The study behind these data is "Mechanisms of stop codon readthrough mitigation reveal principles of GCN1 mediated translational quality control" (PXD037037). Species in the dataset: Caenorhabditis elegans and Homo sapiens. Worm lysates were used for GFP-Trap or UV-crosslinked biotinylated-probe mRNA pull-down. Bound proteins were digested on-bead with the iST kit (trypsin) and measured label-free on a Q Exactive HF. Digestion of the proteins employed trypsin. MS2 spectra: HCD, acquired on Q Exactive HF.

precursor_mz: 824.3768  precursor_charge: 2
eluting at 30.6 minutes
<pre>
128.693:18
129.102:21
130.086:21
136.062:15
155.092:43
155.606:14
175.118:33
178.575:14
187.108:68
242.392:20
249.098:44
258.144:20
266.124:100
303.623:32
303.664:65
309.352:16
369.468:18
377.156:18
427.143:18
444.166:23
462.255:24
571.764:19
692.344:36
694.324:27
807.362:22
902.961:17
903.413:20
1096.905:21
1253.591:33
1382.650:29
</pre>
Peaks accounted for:
- y3+ +K(cm)EK, 462.255
- y5+ +TE, 692.344
- y6+ +D, 807.362
- y10+, 1253.591
- y11+ +E, 1382.650
- b2+ +HQ, 266.124
- b6+, 694.324
- y1-H2O+, 129.102
- y1-NH3+, 130.086
- y2-H2O+, 258.144
- b2-NH3+, 249.098
- b3-H2O+, 377.156
Top candidate: HQEGEIFDTEK(cm)EK
Conf.: likely, 75%
Measured neutral mass: 1646.739 Da